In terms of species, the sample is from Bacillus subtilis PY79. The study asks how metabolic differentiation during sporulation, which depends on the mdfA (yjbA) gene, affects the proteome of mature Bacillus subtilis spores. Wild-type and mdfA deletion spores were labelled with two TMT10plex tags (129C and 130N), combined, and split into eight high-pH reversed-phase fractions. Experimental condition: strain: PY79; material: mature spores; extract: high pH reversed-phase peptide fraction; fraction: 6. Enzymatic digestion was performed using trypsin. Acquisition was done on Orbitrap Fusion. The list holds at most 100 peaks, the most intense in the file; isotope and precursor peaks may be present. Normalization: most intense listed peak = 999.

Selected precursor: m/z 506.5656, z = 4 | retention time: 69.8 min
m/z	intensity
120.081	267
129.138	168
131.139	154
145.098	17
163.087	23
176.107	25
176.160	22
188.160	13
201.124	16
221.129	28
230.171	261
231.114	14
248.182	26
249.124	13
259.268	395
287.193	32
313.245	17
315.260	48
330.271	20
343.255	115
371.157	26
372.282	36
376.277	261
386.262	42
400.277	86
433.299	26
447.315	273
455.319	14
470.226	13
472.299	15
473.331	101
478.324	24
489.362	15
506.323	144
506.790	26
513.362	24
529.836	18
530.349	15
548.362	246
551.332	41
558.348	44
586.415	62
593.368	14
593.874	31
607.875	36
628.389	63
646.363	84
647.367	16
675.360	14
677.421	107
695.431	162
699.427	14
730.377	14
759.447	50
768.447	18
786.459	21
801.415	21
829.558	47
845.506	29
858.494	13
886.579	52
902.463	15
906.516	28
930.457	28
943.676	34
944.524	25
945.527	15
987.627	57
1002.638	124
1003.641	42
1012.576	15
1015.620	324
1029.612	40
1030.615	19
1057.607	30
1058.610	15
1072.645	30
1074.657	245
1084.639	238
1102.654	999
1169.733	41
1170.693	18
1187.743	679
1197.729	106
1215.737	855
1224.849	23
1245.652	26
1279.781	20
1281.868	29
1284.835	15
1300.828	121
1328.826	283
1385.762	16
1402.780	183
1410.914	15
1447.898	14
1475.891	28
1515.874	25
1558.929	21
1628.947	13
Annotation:
y_1: 376.277
y_2: 447.315
y_3: 548.362
y_4: 695.431
b_1: 343.255
b_2: 472.299
b_3: 829.558
b_4: 886.579
b_5: 1015.620
b_6: 1102.654
b_7: 1215.737
b_8: 1328.826
b_9: 1475.891
y_3-H2O: 530.349
y_4-H2O: 677.421
b_6-H2O: 1084.639
b_7-H2O: 1197.729
b_10-H2O: 1558.929
a_1: 315.260
a_5: 987.627
a_6: 1074.657
a_7: 1187.743
a_8: 1300.828
a_9: 1447.898
SL internal: 201.124
FT-CO internal: 221.129
FT-H2O internal: 231.114
FT internal: 249.124
immonium F: 120.081
tag ion: 230.171
tag reporter: 129.138
tag reporter: 131.139
ID: (+229.16)-IEK(+229.16)GESLIFTAK(+229.16)
Match probability: 99%
Modified residues: a TMT 6/10/11-plex tag on the N-terminus, a TMT 6/10/11-plex tag on K3 and a TMT 6/10/11-plex tag on K12
Formula: C85[13C]12H162N17[15N]3O25
Explained intensity: 70%
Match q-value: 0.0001
Protein: Trigger factor (tig, P80698)
Protein positions: 98-109
Neutral mass: 2022.233 Da